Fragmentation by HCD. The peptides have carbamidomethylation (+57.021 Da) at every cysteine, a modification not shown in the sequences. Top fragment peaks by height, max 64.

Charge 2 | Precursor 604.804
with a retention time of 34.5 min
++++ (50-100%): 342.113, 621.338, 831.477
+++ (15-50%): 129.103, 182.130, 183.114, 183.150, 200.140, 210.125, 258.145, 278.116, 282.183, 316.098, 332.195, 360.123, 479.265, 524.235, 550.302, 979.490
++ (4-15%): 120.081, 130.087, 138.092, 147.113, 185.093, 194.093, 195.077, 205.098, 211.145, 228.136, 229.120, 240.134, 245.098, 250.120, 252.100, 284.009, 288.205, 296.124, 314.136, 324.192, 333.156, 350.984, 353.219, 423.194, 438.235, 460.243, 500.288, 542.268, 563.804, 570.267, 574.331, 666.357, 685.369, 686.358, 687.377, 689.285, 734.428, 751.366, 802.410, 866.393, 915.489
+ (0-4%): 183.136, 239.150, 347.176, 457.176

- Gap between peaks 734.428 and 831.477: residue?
  Subtraction gives 97.049, which matches the residue mass of proline (P) (97.053).

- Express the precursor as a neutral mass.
  1207.593 Da, obtained as 2 × (m/z − 1.00728).

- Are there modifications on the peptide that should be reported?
  Affirmative: oxidation on M3.

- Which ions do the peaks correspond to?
  147.113 (y1), 332.195 (y3), 479.265 (y4), 550.302 (y5), 621.338 (y6), 734.428 (y7), 831.477 (y8), 129.103 (y1-H2O), 130.087 (y1-NH3), 258.145 (y2-NH3), 314.136 (b3-CH4SO), 360.123 (b3-H2O), 457.176 (b4-H2O), 570.267 (b5-H2O), 282.183 (int PIA), 333.156 (int FGQ), 347.176 (int AAFG), 353.219 (int PIAA), 500.288 (int PIAAF), 120.081 (immonium F)

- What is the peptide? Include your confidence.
  ETM[Oxidation]PIAAFGQK (prob. 99%)

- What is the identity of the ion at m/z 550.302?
  m/z 550.302 is due to y5, that is, the last 5 residues (AFGQK), charge 1+.

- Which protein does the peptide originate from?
  Protein lin-9 homolog (LIN9, Q5TKA1), residues 278 to 288.